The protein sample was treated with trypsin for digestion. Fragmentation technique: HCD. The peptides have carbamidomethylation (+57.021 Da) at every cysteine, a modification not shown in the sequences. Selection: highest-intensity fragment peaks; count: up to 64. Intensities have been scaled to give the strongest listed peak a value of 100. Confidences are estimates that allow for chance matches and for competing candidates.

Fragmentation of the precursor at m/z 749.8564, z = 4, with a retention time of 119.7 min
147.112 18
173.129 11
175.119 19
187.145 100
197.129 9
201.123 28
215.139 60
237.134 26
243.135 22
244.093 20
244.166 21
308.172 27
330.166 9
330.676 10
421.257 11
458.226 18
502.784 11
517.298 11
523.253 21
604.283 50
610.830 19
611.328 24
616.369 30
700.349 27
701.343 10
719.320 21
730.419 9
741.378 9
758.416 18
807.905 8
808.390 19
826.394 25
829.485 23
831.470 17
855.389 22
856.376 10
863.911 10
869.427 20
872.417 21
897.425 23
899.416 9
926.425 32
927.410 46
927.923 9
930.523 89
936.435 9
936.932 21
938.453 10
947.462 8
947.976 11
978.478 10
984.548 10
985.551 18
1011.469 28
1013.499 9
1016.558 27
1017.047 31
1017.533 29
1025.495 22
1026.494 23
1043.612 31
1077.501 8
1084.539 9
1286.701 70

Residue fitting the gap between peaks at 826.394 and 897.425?
The two peaks differ by 71.031; this matches alanine (A), residue mass 71.037.

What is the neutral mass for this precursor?
It comes to 2995.396 Da, via (m/z − 1.00728) × 4.

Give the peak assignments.
y1 175.119
y4 604.283
y5 719.320
y6 856.376
y7 927.410
y8 1026.494
y15^2+ 936.932
b2 237.134
b3 308.172
b4 421.257
b8 826.394
b9 897.425
b10 1011.469
b16^2+ 872.417
y12-H2O^2+ 741.378
y14-NH3^2+ 863.911
y15-H2O^2+ 927.923
y18-NH3^2+ 1077.501
b8-H2O 808.390
a9 869.427

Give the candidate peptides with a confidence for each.
VHAISCTGANLEEDVFNLVAHDHYER (0.99)